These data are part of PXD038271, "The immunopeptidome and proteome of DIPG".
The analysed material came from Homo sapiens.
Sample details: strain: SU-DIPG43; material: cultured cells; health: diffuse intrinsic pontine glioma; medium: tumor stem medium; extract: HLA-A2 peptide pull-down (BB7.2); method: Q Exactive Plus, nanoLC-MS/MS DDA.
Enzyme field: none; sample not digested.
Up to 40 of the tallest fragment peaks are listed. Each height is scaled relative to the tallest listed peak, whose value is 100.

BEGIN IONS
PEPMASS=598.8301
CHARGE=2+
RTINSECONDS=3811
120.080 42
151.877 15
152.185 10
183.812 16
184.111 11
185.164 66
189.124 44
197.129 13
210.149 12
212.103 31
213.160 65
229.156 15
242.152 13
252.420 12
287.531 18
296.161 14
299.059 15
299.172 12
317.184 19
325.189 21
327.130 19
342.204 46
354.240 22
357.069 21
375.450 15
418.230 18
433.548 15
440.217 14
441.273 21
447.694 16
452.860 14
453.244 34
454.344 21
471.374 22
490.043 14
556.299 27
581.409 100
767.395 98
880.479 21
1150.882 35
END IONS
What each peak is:
185.164  a2
189.124  y2
213.160  b2
299.172  y3-H2O
317.184  y3
325.189  internal PNI
327.130  internal DPN
342.204  b3
440.217  internal DPNI
441.273  b4
453.244  internal PNIQ
556.299  b5
767.395  b7
880.479  b8
Best hit: VLEVDPNIQAV
Assignment confidence: 99%
PTMs: none
Molecular formula: C53H89N13O18
Precursor mass error: +0.7 ppm
Bond coverage: 7 of 10
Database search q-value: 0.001
Protein match: Keratin, type II cytoskeletal 8 (KRT8, P05787)
Protein positions: 77-87
Protein's organism: Homo sapiens
Precursor neutral mass: 1195.646 Da
Residues the ladder does not order: V1-L2, P6-N7, A10-V11